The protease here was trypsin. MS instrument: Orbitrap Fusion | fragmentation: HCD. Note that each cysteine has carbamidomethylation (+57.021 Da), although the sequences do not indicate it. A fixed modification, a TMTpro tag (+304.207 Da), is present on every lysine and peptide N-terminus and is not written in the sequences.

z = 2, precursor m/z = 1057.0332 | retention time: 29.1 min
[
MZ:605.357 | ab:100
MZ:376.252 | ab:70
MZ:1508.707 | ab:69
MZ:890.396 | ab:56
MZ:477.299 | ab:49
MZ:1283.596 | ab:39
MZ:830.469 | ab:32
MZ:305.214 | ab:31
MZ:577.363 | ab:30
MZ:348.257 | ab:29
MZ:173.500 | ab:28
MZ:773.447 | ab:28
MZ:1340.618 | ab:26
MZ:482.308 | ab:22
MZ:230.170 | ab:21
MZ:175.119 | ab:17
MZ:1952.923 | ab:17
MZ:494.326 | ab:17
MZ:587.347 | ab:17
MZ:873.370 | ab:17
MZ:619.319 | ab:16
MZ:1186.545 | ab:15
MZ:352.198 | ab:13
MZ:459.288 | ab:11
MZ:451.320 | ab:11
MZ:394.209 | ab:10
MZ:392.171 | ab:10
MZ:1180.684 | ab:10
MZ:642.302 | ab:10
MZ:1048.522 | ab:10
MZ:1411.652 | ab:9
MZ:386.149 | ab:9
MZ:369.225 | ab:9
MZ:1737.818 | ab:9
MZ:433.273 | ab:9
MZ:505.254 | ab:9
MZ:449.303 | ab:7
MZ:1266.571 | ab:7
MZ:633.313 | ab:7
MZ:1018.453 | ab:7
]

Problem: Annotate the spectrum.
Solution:
175.119,y1
305.214,whole tag
348.257,a1
376.252,b1
386.149,int(QPC)
392.171,y3
394.209,int(PPAQ)
449.303,a2
459.288,b2-H2O
477.299,b2
505.254,y4
577.363,a3
587.347,b3-H2O
605.357,b3
633.313,y5
642.302,y11^2
773.447,b5
830.469,b6
873.370,y7-NH3
890.396,y7
1018.453,y8
1048.522,p-NH3^2
1186.545,y10
1266.571,y11-NH3
1283.596,y11
1340.618,y12
1411.652,y13
1508.707,y14
1737.818,y16

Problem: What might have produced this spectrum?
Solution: ATQPAGPPAQPCQLCGR
Assignment confidence: secure, 99%

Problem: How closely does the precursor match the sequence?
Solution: The calculated m/z comes out at 1057.0337, for an error of -0.5 ppm.

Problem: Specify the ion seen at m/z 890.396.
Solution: The annotation at m/z 890.396 is y7, which stands for the last 7 residues (PCQLCGR), charge 1+.

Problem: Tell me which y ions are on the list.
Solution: y1, y3, y4, y5, y7, y8, y10, y11, y12, y13, y14 and y16.

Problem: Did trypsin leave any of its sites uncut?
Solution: No missed cleavages.